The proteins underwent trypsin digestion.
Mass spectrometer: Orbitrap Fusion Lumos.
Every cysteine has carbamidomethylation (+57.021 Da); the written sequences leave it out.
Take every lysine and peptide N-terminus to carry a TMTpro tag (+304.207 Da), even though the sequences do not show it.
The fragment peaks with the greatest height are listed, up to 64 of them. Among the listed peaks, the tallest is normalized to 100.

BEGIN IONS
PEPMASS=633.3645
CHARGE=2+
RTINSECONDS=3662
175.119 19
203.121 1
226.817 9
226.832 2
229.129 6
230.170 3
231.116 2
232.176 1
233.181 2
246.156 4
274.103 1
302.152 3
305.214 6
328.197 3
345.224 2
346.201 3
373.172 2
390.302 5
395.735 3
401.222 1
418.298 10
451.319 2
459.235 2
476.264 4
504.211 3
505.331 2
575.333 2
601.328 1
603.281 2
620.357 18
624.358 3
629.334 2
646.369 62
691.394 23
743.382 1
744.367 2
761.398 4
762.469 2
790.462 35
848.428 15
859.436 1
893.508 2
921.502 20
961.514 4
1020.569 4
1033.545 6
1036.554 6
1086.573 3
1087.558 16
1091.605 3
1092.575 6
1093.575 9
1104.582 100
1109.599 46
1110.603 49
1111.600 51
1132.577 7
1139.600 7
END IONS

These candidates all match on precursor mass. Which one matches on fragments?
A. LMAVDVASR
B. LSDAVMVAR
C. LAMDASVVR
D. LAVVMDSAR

Candidate B: LSDAVMVAR. b and y ions that find a matching peak: 4 for A, 16 for B, 4 for C and 6 for D.

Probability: 0.99
Assigned peaks: 175.12: y1 +R, 246.16: y2 +A, 345.22: y3 +V, 476.26: y4 +M, 575.33: y5 +V, 646.37: y6 +A, 761.40: y7 +D, 848.43: y8 +S, 418.30: b1 +L, 505.33: b2 +S, 620.36: b3 +D, 691.39: b4 +A, 790.46: b5 +V, 921.50: b6 +M, 1020.57: b7 +V, 1091.61: b8 +A, 229.13: y2-NH3, 328.20: y3-NH3, 459.24: y4-NH3, 743.38: y7-H2O, 744.37: y7-NH3, 390.30: a1, 762.47: a5, 893.51: a6, 624.36: precursor-H2O 2+, 203.12: int. VM-CO, 231.12: int. VM, 274.10: int. SDA, 302.15: int. AVM, 373.17: int. SDAV, 401.22: int. AVMV, 305.21: whole tag